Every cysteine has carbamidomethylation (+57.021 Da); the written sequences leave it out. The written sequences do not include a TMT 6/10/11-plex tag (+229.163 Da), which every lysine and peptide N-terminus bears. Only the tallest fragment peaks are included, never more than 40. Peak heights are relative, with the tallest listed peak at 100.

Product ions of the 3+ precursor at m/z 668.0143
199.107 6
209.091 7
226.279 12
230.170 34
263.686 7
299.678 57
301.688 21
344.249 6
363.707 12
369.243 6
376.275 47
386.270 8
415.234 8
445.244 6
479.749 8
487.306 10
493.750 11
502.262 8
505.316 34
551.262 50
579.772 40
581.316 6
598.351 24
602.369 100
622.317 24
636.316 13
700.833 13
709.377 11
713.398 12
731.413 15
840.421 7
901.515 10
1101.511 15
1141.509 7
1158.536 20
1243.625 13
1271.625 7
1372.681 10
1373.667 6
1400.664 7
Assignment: RPDQMEDGLEPEK
Certainty: almost certain, 99%
Chemical formula: C79[13C]8H142N20[15N]2O29S; Precursor error: -1.6 ppm; Share of listed intensity explained: 83%; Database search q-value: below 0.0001; Source protein: Kinesin-like protein KIFC1 (KIFC1, Q9BW19); Taxon: Homo sapiens; Order taken from the database: P2-D3, M5-E6
Matched peaks: 230.170 = tag ion, 299.678 = b3^2, 301.688 = y3^2, 363.707 = b4^2, 376.275 = y1, 386.270 = b1, 487.306 = y2-H2O, 493.750 = b6^2, 505.316 = y2, 551.262 = b7^2, 579.772 = b8^2, 598.351 = b3, 602.369 = y3, 636.316 = b9^2, 700.833 = b10^2, 709.377 = b4-NH3, 713.398 = y4-H2O, 731.413 = y4, 840.421 = b5-NH3, 901.515 = y6, 1101.511 = b7, 1141.509 = b8-NH3, 1158.536 = b8, 1243.625 = a9, 1271.625 = b9, 1400.664 = b10

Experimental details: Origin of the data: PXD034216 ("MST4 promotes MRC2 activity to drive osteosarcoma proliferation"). Sample species: Homo sapiens. Sample conditions: strain: SaOS-2; material: osteosarcoma cells; tmt mix: MST4 overexpression and empty vector control, three replicates each. Digestion of the proteins employed trypsin. Peptides were fragmented with HCD and the spectra were recorded on Orbitrap Fusion.